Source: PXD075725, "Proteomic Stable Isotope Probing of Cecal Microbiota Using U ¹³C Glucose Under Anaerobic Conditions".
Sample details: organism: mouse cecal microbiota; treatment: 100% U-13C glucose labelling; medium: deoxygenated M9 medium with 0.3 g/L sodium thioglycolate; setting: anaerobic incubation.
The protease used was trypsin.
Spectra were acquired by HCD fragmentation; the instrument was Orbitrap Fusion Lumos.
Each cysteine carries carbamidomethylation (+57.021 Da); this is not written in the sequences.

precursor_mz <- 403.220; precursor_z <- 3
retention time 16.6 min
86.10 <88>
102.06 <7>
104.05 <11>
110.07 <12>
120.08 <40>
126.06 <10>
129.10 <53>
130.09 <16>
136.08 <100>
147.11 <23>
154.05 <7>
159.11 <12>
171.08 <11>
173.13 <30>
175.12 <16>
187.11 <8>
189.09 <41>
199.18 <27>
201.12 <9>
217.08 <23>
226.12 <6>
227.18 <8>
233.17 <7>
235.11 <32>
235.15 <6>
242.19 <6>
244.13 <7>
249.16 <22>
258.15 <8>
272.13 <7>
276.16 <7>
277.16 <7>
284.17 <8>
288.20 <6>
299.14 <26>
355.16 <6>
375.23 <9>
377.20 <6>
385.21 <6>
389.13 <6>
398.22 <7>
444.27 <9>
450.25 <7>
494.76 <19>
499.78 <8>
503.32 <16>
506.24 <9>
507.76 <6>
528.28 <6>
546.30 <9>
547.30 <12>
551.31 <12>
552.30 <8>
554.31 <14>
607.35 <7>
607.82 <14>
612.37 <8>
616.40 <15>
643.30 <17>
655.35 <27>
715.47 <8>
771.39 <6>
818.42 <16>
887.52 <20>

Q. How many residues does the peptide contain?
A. It contains 10 residues.

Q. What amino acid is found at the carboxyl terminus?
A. Residue: lysine (K).

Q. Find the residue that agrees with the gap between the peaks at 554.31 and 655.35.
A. They sit 101.04 apart, and that matches threonine (T) (residue mass 101.05).

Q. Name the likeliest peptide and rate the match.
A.
* ILYYTGVNHK - 0.99

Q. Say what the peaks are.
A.
86.10: imm. L/I
110.07: imm. H
129.10: y1-H2O
130.09: y1-NH3
136.08: imm. Y
147.11: y1
199.18: a2
227.18: b2
258.15: int TGV
284.17: y2
398.22: y3
554.31: y5
655.35: y6
818.42: y7
Probable second peptide in the scan: MDFSLDKKHEMAR, 4+, precursor 402.70. Ions: y1 175.12, y3 377.20, y4 506.24, y5 643.30, y6 771.39